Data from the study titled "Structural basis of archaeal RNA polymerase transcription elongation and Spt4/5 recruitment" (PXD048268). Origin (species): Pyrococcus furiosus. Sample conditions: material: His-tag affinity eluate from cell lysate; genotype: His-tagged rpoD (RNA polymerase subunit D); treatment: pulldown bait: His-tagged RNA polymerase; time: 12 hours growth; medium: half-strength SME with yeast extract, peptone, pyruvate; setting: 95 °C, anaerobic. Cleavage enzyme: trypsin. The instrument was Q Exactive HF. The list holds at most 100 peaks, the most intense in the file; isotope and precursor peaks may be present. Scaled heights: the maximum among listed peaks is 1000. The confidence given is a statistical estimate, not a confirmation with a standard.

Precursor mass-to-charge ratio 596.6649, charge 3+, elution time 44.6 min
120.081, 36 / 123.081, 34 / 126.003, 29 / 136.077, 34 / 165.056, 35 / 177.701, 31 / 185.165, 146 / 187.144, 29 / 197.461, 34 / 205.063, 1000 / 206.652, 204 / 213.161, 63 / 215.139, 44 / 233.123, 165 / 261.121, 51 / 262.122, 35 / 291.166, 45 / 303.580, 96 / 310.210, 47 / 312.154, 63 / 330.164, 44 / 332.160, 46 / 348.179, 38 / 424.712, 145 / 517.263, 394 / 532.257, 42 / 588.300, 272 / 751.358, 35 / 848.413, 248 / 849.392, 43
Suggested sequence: LVDTLITLAPYAPEGSK [0.90]
PTMs: none
Molecular formula: C82H134N18O26
Explained intensity: 43%
Bonds covered: 6 of 16
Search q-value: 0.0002
Species: Pyrococcus furiosus
Residues whose order the peaks leave open: L1-V2, D3-A9, P13-E14, G15-K17
Peak identities: y3+ +GSK at 291.166, y5+ +PE at 517.263, y6+ +A at 588.300, y7+ +Y at 751.358, y8+ +P at 848.413, y8++ at 424.712, b2+ +LV at 213.161, a2+ at 185.165, internal-DTL-H2O at 312.154, internal-DTL at 330.164, internal-APY at 332.160, imm(Y) at 136.077